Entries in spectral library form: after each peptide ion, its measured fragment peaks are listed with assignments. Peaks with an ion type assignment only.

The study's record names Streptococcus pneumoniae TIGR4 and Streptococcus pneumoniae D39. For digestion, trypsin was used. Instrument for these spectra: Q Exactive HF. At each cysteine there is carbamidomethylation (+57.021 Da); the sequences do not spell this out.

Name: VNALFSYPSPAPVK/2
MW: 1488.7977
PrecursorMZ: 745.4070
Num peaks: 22
120.080 23 Imm-F
129.102 7 y1-H2O
130.087 6 y1-NH3
136.076 8 Imm-Y
147.113 15 y1
214.118 100 b2
215.124 6 b2 M+1
285.155 100 b3
299.168 22 int(NAL)
325.223 6 y3-H2O
343.234 62 y3
365.220 6 int(PAPV)
414.272 5 y4
511.327 52 y5
677.399 8 y7-H2O
678.388 5 y7-NH3
695.407 82 y7
858.463 20 y8
945.495 43 y9
1092.575 42 y10
1205.636 11 y11
1276.695 7 y12
Posterior probability: 99%